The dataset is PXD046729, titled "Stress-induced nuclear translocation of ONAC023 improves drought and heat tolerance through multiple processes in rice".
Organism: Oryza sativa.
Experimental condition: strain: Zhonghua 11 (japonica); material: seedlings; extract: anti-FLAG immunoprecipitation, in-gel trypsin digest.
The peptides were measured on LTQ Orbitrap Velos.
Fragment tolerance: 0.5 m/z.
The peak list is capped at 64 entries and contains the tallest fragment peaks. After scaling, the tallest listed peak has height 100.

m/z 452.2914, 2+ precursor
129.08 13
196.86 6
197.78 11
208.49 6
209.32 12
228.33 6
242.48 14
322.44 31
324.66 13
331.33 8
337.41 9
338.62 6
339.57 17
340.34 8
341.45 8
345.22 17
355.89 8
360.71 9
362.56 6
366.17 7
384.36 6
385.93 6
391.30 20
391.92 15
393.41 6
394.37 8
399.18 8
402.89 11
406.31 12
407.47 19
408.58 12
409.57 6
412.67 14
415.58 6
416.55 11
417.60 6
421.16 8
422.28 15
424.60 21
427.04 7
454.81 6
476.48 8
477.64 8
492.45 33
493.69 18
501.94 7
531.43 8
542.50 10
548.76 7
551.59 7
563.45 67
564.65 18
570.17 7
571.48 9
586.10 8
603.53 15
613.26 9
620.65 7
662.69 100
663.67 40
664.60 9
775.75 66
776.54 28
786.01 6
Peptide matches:
- KVLAFK(ac)R (fairly high, 95%)
PTMs: acetylation on K6
Elemental formula: C43H74N12O9
Mass error: -2.1 ppm
Intensity explained: 23%
Bonds covered: 5 of 6
Observed mass: 902.568 Da
Residues the ladder does not order: K6-R7
Marked peaks: 345.22 (y2), 492.45 (y3), 563.45 (y4), 775.75 (y6), 228.33 (b2), 341.45 (b3), 394.37 (b4-H2O), 542.50 (b5-NH3)